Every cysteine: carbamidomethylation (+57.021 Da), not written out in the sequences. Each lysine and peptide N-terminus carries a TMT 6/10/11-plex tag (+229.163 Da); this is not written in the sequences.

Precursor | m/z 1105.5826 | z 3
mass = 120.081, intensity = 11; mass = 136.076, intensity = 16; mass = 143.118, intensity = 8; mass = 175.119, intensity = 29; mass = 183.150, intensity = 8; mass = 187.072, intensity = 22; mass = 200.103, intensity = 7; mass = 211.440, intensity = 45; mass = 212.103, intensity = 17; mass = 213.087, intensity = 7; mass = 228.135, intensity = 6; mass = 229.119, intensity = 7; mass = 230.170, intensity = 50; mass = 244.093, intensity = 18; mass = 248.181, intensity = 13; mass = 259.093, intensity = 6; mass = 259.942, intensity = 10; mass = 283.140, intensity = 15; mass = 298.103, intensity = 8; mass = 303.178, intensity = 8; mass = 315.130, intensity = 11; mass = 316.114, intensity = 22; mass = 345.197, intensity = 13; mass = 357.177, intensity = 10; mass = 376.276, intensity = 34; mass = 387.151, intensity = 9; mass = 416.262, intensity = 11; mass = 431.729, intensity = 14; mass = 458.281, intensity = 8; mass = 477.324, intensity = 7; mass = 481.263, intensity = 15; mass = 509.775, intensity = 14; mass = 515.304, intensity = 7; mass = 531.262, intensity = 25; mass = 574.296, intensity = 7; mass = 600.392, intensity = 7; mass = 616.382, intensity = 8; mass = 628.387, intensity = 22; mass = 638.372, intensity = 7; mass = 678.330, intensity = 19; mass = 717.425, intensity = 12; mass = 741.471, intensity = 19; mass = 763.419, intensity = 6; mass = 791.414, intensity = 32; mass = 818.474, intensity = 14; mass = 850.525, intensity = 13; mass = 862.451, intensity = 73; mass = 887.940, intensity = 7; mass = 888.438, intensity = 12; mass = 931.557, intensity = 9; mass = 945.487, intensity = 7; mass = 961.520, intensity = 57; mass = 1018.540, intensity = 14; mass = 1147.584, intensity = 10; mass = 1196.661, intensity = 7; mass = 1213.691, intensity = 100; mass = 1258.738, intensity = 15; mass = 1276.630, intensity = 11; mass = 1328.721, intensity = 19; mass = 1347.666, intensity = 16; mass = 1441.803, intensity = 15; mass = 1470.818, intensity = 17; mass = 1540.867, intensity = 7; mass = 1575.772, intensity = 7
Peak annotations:
1213.69	y11
862.45	b6
961.52	b7
230.17	tag ion
791.41	b5
175.12	y1
531.26	b3
187.07	int(GE)
316.11	int(GEE)
678.33	b4
1328.72	y12
244.09	int(DQ)
212.10	int(PN)
1347.67	b11
1441.80	y13
283.14	int(PNA)
1018.54	b8
818.47	y7
717.43	y6
416.26	y3
1276.63	b10
120.08	Imm-F
315.13	int(DQA)
357.18	int(LDQ)
1147.58	b9
931.56	y8
387.15	int(GEEA)
303.18	y2
298.10	int(GEE-H2O)
616.38	y5
1196.66	y11-NH3
200.10	int(QA)
229.12	int(LD)
213.09	int(DP)
1575.77	b13
1540.87	y14
763.42	a5
259.09	int(EE)
228.14	int(AVG)
Putative IDs:
  GEDFLAVGEEALDQAVLDPNALTTSILQR	secure, 99%
Molecular formula: C142[13C]4H237N36[15N]O50 | Explained intensity: 68% | Cleavages seen: 21 of 28 | Precursor neutral mass: 3313.726 Da | Residues the ladder does not order: G1-D3, L12-D13, Q14-A15, P19-A21, S25-I26

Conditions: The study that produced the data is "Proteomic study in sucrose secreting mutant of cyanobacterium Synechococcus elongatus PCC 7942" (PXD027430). Sample organism: Synechococcus elongatus PCC 7942 = FACHB-805. The sample: strain: PCC 7942. Proteins were proteolysed with trypsin. Acquisition instrument: Q Exactive HF.